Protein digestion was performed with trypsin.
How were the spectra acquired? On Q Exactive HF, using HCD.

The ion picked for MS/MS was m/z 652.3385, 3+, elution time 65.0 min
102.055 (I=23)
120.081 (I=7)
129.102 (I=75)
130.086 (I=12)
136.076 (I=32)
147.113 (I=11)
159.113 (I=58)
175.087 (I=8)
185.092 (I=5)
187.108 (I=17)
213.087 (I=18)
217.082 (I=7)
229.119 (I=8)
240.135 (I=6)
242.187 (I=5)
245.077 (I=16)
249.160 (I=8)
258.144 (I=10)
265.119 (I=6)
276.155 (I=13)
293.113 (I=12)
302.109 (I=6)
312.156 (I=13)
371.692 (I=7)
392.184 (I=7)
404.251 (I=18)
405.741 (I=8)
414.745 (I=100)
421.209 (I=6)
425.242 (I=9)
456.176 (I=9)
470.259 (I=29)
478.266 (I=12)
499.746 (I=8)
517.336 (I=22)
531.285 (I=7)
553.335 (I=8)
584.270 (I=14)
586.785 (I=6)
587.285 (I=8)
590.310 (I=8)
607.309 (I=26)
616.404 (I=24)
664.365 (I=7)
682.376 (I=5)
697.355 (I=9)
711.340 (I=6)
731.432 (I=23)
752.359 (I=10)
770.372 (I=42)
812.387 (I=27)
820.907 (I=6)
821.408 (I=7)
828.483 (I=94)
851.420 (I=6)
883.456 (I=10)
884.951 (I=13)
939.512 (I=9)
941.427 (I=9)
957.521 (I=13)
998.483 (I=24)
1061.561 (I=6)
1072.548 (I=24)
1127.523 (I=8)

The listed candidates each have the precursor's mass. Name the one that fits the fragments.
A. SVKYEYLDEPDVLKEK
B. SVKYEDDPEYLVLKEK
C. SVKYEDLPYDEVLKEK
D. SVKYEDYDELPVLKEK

A. b and y ions with a match: 20 for A, 10 for B, 10 for C and 10 for D.

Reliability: near certain, 99%
Fragment ions: 102.055 -> E immonium | 129.102 -> y(1)-H2O | 130.086 -> y(1)-NH3 | 136.076 -> Y immonium | 147.113 -> y(1) | 159.113 -> a(2) | 185.092 -> internal PD-CO | 187.108 -> b(2) | 213.087 -> internal PD | 217.082 -> internal DE-CO | 229.119 -> internal LD | 242.187 -> internal LK | 245.077 -> internal DE | 258.144 -> y(2)-H2O | 265.119 -> internal YE-CO | 276.155 -> y(2) | 293.113 -> internal YE | 312.156 -> internal PDV | 392.184 -> internal YLD | 404.251 -> y(3) | 405.741 -> y(7)-H2O^2 | 414.745 -> y(7)^2 | 421.209 -> internal KYE | 425.242 -> internal PDVL | 456.176 -> internal YEY | 470.259 -> y(8)-H2O^2 | 478.266 -> b(4) | 499.746 -> b(8)^2 | 517.336 -> y(4) | 553.335 -> internal PDVLK | 584.270 -> internal KYEY | 607.309 -> b(5) | 616.404 -> y(5) | 682.376 -> internal PDVLKE | 731.432 -> y(6) | 752.359 -> b(6)-H2O | 770.372 -> b(6) | 812.387 -> y(13)-NH3^2 | 820.907 -> y(13)^2 | 821.408 -> y(13)^2 iso1 | 828.483 -> y(7) | 883.456 -> b(7) | 884.951 -> y(14)^2 | 939.512 -> y(8)-H2O | 957.521 -> y(8) | 998.483 -> b(8) | 1072.548 -> y(9) | 1127.523 -> b(9)